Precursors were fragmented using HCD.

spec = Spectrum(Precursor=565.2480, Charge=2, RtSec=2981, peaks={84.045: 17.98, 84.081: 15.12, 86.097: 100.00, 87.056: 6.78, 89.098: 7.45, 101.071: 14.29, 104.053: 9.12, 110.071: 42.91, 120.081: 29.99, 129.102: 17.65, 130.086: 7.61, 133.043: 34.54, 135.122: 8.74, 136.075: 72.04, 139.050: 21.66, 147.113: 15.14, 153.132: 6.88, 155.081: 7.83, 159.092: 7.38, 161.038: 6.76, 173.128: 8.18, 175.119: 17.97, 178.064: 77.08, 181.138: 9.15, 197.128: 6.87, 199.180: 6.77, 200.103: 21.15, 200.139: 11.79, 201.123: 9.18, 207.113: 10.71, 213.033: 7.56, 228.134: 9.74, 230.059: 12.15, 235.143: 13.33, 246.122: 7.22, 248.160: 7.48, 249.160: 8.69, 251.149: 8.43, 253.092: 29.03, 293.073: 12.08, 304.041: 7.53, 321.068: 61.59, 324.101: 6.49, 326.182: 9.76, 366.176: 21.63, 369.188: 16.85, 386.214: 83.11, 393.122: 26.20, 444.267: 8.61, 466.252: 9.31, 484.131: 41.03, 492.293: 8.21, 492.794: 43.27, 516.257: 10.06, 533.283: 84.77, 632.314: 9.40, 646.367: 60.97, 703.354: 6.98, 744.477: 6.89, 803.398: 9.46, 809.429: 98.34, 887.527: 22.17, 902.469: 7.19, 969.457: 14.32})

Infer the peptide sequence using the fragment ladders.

The precursor's neutral mass is 1128.481 Da, given m/z 565.2480 and charge 2+.

The y-ion series, read from the C-terminus, with a start of 19.018 (water plus a proton):
y1 175.119: +156.101 = R
y(n) 386.214: +211.095 = tentatively N + P, order unknown
y(n) 533.283: +147.069 = F
y(n) 646.367: +113.084 = L/I
y(n) 809.429: +163.062 = Y
y(n) 969.457: +160.028 = C(+57.02)
Delta (MH+ - last y): 160.03 = C(+57.02)

b ladder as read from the N-terminus, with a proton (1.007) as the base:
b2 321.068: +320.061 = a gap consistent with C(+57.02) + C(+57.02)
b3 484.131: +163.063 = Y

These steps get as far as C[Carbamidomethyl]C[Carbamidomethyl]YLF<gap 211.095>R, leaving the gaps open. Mass does not tell L from I, so L stands for either.

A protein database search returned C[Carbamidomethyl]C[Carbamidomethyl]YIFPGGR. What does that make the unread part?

211.095: PGG, 211.096 by calculation
The peptide's calculated mass is 1128.484 Da.

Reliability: 99%
Matched peaks: 175.119 -> y1 | 386.214 -> y4 | 533.283 -> y5 | 646.367 -> y6 | 809.429 -> y7 | 969.457 -> y8 | 321.068 -> b2 | 484.131 -> b3 | 369.188 -> y4-NH3 | 516.257 -> y5-NH3 | 133.043 -> a1 | 293.073 -> a2 | 155.081 -> int PG | 324.101 -> int C[Carbamidomethyl]Y | 86.097 -> immonium L/I | 120.081 -> immonium F | 136.075 -> immonium Y